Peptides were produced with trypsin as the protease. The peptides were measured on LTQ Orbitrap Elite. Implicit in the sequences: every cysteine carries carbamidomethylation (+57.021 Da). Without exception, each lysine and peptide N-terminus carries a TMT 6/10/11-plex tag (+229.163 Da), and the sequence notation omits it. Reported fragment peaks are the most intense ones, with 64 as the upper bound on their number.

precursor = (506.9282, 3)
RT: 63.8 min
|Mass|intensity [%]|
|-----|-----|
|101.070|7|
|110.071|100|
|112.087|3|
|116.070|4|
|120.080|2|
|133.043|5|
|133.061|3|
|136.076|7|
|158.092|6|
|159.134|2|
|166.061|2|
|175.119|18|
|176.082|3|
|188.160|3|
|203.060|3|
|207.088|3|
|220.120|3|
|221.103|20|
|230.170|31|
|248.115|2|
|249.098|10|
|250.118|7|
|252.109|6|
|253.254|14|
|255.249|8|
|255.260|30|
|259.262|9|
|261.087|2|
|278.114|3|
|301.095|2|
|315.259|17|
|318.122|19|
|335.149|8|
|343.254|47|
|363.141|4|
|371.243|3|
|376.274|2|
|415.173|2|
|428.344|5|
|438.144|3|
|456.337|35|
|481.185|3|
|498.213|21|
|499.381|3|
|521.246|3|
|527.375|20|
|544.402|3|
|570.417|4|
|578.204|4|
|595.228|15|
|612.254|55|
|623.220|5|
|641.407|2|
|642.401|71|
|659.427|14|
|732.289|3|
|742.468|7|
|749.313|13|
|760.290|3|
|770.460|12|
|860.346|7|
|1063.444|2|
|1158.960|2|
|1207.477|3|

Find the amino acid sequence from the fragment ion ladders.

The precursor m/z of 506.9282 at charge 3+ translates to a neutral mass of 1517.763 Da.

y ladder, starting at 19.018 for water plus a proton, read from the C-terminus:
y1 175.119: +156.101 = R
y2 335.149: +160.030 = C(+57.02)
y3 498.213: +163.064 = Y
y4 612.254: +114.041 = N
y5 749.313: +137.059 = H
y ion 1063.444: +314.131 = possibly Q + W (order not shown)
The whole peptide (MH+) lies 455.33 above the last y ion, matching possibly L/I + L/I, after taking off the terminal +229.16

The b series goes from the N-terminus, and its starting value is a proton (1.007):
b1 343.254: +342.247 = L/I with the terminal +229.16
b2 456.337: +113.083 = L/I
b3 527.375: +71.038 = A
b4 642.401: +115.026 = D
b5 770.460: +128.059 = Q

The matched peptide reads LLADQHNYCR and has a calculated mass of 1517.761 Da. The mass differences alone cannot distinguish L from I.

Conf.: firm
Marked peaks:
| m/z | ion |
|---|---|
| 175.119 | y1 |
| 335.149 | y2 |
| 498.213 | y3 |
| 612.254 | y4 |
| 749.313 | y5 |
| 1063.444 | y8 |
| 343.254 | b1 |
| 456.337 | b2 |
| 527.375 | b3 |
| 642.401 | b4 |
| 770.460 | b5 |
| 158.092 | y1-NH3 |
| 318.122 | y2-NH3 |
| 481.185 | y3-NH3 |
| 595.228 | y4-NH3 |
| 732.289 | y5-NH3 |
| 860.346 | y6-NH3 |
| 315.259 | a1 |
| 428.344 | a2 |
| 499.381 | a3 |
| 742.468 | a5 |
| 250.118 | NY-CO internal |
| 252.109 | HN internal |
| 278.114 | NY internal |
| 415.173 | HNY internal |
| 438.144 | NYC internal |
| 101.070 | Q immonium |
| 110.071 | H immonium |
| 112.087 | R-NH3 immonium |
| 133.043 | C(cam) immonium |
| 136.076 | Y immonium |
| 230.170 | whole tag |